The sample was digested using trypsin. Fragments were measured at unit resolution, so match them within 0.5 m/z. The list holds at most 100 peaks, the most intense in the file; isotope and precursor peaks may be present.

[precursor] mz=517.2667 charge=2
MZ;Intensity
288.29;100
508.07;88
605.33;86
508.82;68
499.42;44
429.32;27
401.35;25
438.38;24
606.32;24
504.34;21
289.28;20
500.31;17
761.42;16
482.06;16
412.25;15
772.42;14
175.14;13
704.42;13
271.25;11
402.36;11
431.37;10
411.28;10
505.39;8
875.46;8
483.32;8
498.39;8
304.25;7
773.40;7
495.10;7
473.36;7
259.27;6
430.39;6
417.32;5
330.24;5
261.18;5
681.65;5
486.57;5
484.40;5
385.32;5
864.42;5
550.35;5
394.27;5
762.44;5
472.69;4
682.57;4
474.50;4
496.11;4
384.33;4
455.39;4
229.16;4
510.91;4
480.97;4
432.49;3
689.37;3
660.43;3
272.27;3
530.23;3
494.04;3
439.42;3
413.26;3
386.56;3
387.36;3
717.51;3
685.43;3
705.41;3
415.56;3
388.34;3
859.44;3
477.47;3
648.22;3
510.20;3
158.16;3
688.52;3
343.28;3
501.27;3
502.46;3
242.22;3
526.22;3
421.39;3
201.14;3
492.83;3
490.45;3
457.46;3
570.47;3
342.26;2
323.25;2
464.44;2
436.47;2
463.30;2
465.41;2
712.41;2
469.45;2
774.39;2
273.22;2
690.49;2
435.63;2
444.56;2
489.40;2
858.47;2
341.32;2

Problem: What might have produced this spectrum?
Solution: ASNGVTSIER
Estimated probability: 99%

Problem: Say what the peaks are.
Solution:
  158.16 y1-NH3
  175.14 y1
  304.25 y2
  330.24 b4
  411.28 b5-H2O
  412.25 b5-NH3
  413.26 b5-NH3 13C
  417.32 y3
  429.32 b5
  430.39 b5 13C
  438.38 y8++
  482.06 y9++
  504.34 y4
  505.39 y4 13C
  508.07 parent-H2O++
  530.23 b6
  605.33 y5
  606.32 y5 13C
  704.42 y6
  705.41 y6 13C
  712.41 b8-H2O
  761.42 y7
  762.44 y7 13C
  858.47 y8-NH3
  859.44 b9
  875.46 y8

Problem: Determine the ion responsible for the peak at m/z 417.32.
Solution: Ion y3 is the peak at m/z 417.32: the last 3 residues (IER), charge 1+.

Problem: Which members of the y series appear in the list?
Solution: y1, y2, y3, y4, y5, y6, y7, y8 and y9.

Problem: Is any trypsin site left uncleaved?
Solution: No site was missed.

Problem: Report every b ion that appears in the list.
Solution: b4, b5, b6 and b9.